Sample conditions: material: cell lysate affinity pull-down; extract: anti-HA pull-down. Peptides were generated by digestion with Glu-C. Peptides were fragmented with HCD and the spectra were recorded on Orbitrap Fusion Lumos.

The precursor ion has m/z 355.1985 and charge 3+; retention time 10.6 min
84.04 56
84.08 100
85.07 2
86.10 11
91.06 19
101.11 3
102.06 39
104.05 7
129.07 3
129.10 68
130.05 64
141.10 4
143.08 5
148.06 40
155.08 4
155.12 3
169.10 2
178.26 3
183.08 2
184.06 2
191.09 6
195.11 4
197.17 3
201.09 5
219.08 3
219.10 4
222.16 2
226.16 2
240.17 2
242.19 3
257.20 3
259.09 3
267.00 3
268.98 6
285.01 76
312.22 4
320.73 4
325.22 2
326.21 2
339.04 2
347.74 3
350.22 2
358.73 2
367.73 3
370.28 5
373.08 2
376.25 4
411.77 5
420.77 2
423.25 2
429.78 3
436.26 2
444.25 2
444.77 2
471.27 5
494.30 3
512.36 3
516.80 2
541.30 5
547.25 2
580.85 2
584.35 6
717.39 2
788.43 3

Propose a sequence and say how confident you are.
KKLKSMEAE
Posterior probability: 0.99
Also possible: none close

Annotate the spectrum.
84.04	imm(E-H2O)
84.08	imm(K-NH3)
86.10	imm(L/I)
101.11	a1
102.06	imm(E)
104.05	imm(M)
129.10	b2++
130.05	y1-H2O
148.06	y1
201.09	y2-H2O
219.10	y2
240.17	b2-NH3
257.20	b2
350.22	b6-NH3++
358.73	b6++
370.28	b3
423.25	b7++